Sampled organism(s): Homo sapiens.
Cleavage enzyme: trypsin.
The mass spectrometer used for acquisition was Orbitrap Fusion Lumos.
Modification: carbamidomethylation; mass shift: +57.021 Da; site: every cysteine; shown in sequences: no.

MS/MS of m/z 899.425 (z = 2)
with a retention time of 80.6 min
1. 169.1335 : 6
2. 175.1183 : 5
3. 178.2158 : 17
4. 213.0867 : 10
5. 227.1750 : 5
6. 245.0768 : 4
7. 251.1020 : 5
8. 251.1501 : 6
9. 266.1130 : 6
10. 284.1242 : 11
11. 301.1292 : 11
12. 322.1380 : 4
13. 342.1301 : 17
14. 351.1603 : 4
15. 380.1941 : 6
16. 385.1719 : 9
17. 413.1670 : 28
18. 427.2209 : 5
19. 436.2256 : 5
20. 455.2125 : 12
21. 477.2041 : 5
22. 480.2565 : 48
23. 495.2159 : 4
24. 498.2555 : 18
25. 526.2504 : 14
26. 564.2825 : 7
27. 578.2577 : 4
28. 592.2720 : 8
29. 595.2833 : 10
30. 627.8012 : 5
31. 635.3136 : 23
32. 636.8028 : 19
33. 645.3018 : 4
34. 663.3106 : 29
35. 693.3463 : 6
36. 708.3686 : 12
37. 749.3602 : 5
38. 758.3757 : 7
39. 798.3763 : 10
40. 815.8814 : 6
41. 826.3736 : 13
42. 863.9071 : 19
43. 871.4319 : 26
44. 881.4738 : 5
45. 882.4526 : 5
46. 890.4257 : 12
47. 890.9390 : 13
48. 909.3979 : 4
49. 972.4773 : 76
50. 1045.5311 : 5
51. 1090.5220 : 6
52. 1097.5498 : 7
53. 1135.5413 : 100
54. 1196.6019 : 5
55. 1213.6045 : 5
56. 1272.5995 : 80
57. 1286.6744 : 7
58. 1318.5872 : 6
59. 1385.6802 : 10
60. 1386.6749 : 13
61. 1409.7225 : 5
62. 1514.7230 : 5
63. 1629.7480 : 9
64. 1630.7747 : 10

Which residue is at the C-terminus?
Arginine, symbol R.

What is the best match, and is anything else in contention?
APDELHYTYLDTFGR
Probability: 99%

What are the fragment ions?
y1	175.1183
y4	480.2565
y5	595.2833
y6	708.3686
y7	871.4319
y8	972.4773
y9	1135.5413
y10	1272.5995
y10 2+	636.8028
y11	1385.6802
y11 2+	693.3463
y12	1514.7230
y13	1629.7480
y14 2+	863.9071
b3	284.1242
b4	413.1670
b5	526.2504
b6	663.3106
b7	826.3736
b11	1318.5872
y5-NH3	578.2577
y10-H2O 2+	627.8012
y12-NH3 2+	749.3602
b3-H2O	266.1130
b6-H2O	645.3018
b8-H2O 2+	455.2125
a4	385.1719
a5	498.2555
a6	635.3136
a7	798.3763
prec-H2O 2+	890.4257
internal-PD	213.0867
internal-DE	245.0768
internal-LH	251.1501
internal-HY	301.1292
internal-PDE	342.1301
internal-ELH	380.1941
internal-DELH	495.2159
internal-PDELH	592.2720
y11 13C	1386.6749

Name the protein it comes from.
Dolichyl-diphosphooligosaccharide--protein glycosyltransferase subunit 1 (RPN1, P04843), residues 392 to 406.

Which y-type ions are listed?
y1, y4, y5, y6, y7, y8, y9, y10, y11, y12, y13 and y14.

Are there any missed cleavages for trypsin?
Missed sites: 0.

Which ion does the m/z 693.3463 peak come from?
m/z: 693.3463 | Ion: y11 2+ | Description: the last 11 residues (LHYTYLDTFGR), charge 2+